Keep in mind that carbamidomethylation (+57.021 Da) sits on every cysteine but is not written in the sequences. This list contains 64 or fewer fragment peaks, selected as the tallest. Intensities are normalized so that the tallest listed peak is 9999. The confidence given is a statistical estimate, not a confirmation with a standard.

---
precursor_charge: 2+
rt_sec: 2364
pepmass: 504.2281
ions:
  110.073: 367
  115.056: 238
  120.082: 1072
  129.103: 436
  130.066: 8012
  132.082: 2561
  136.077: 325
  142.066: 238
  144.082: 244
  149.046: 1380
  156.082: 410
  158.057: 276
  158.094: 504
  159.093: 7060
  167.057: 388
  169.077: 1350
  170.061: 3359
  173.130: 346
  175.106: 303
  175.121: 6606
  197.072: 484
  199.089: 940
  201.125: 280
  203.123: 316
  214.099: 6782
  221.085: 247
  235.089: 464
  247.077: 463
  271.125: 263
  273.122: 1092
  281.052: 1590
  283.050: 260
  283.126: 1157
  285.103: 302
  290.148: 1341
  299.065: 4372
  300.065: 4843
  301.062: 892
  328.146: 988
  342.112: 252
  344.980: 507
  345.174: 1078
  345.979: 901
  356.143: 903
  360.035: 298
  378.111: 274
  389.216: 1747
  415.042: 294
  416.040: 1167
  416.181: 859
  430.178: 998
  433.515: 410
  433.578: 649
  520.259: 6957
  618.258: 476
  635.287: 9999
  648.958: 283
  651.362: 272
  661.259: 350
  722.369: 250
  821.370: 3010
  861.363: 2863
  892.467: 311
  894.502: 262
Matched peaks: 175.12: y1 +R, 290.15: y2 +D, 389.22: y3 +V, 520.26: y4 +M, 635.29: y5 +D, 821.37: y6 +W, 158.09: y1-NH3, 273.12: y2-NH3, 618.26: y5-NH3, 345.17: a2, 247.08: internal-DM, 159.09: immonium W
Candidates, best first:
1. WWDMVDR, firm
Monoisotopic mass: 1006.4331 Da; Explained intensity: 41%; Backbone bonds with an ion: 6 of 6; Protein: Protein ABHD12B (ABHD12B, Q7Z5M8); Protein positions: 26-32; Organism: Homo sapiens

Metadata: Source species: Homo sapiens. The fragmentation method was HCD.